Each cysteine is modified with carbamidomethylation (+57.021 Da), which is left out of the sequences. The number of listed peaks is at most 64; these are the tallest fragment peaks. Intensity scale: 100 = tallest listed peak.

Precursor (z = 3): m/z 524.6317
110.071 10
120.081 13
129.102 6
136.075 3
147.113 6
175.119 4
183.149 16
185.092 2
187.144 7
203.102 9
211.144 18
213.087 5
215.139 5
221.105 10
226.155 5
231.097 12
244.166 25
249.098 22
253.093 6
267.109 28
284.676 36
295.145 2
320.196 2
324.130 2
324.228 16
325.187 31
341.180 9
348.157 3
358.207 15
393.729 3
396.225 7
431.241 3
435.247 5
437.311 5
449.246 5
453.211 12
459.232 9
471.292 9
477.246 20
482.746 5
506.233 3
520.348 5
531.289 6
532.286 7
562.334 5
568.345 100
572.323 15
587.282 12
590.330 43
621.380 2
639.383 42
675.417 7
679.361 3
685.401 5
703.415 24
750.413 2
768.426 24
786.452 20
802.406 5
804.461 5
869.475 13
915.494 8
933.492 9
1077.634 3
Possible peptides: {"EHPILLTEAPLNPK": 0.99}
Modified residues: none
Theoretical neutral mass: 1570.8719 Da
Error: +0.9 ppm
Matched intensity: 84%
Cleavages seen: 11 of 13
Neutral mass: 1570.873 Da
Peak identities:
110.071 10 Imm-H
120.081 13 unknown
129.102 6 y(1)-H2O
136.075 3 unknown
147.113 6 y(1)
175.119 4 unknown
183.149 16 internal PI-CO
185.092 2 unknown
187.144 7 internal LT-CO
203.102 9 internal TE-CO
211.144 18 internal PI
213.087 5 internal TE-H2O
215.139 5 internal LT
221.105 10 unknown
226.155 5 y(2)-H2O
231.097 12 internal TE
244.166 25 y(2)
249.098 22 b(2)-H2O
253.093 6 unknown
267.109 28 b(2)
284.676 36 y(5)++
295.145 2 unknown
320.196 2 y(6)++
324.130 2 unknown
324.228 16 internal PIL
325.187 31 internal PLN
341.180 9 y(3)-NH3
348.157 3 unknown
358.207 15 y(3)
393.729 3 b(7)-H2O++
396.225 7 internal APLN
431.241 3 unknown
435.247 5 unknown
437.311 5 internal PILL
449.246 5 unknown
453.211 12 unknown
459.232 9 b(4)-H2O
471.292 9 y(4)
477.246 20 b(4)
482.746 5 unknown
506.233 3 unknown
520.348 5 unknown
531.289 6 unknown
532.286 7 unknown
562.334 5 a(5)
568.345 100 y(5)
572.323 15 b(5)-H2O
587.282 12 unknown
590.330 43 b(5)
621.380 2 unknown
639.383 42 y(6)
675.417 7 a(6)
679.361 3 unknown
685.401 5 b(6)-H2O
703.415 24 b(6)
750.413 2 y(7)-H2O
768.426 24 y(7)
786.452 20 b(7)-H2O
802.406 5 unknown
804.461 5 b(7)
869.475 13 y(8)
915.494 8 b(8)-H2O
933.492 9 unknown
1077.634 3 y(10)-H2O

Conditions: The sample was taken from Homo sapiens. Frag. method: HCD.